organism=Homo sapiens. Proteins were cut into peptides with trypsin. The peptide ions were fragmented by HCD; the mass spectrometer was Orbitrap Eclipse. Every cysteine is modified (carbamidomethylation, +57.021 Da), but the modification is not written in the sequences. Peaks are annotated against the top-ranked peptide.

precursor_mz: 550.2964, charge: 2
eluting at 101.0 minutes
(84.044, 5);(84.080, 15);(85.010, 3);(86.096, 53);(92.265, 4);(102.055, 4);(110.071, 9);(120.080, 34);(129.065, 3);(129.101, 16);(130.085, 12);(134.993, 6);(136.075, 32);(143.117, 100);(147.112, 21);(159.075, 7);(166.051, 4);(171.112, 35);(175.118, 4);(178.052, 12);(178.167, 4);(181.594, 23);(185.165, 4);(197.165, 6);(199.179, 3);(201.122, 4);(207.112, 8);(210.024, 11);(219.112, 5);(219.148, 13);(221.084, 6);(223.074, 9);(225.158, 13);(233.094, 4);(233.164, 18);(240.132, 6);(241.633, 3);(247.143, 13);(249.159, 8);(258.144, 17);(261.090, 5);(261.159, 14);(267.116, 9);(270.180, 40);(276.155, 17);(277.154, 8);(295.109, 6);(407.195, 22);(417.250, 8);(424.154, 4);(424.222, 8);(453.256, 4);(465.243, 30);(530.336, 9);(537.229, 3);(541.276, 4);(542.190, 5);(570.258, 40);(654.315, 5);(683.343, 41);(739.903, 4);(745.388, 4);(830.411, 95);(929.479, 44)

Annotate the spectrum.
147.112 (y1) | 276.155 (y2) | 407.195 (y3) | 570.258 (y4) | 683.343 (y5) | 830.411 (y6) | 929.479 (y7) | 465.243 (y7++) | 171.112 (b2) | 270.180 (b3) | 417.250 (b4) | 530.336 (b5) | 129.101 (y1-H2O) | 130.085 (y1-NH3) | 258.144 (y2-H2O) | 143.117 (a2) | 219.148 (internal-VF-CO) | 233.094 (internal-ME-CO) | 233.164 (internal-FL-CO) | 247.143 (internal-VF) | 249.159 (internal-LY-CO) | 261.090 (internal-ME) | 261.159 (internal-FL) | 267.116 (internal-YM-CO) | 277.154 (internal-LY) | 295.109 (internal-YM) | 424.154 (internal-YME) | 424.222 (internal-FLY) | 84.044 (imm. E-H2O) | 84.080 (imm. K-NH3) | 86.096 (imm. L/I) | 102.055 (imm. E) | 120.080 (imm. F) | 136.075 (imm. Y)

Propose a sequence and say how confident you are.
GLVFLYMEK
Chance of being right: 0.99

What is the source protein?
Prolargin (PRELP, P51888), residues 151 to 159.

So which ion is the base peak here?
The identity of the m/z 143.117 peak is a2: the first 2 residues (GL), charge 1+, minus CO.

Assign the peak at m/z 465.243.
The identity of the m/z 465.243 peak is y7++: the last 7 residues (VFLYMEK), charge 2+.

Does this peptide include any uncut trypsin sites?
No missed cleavages.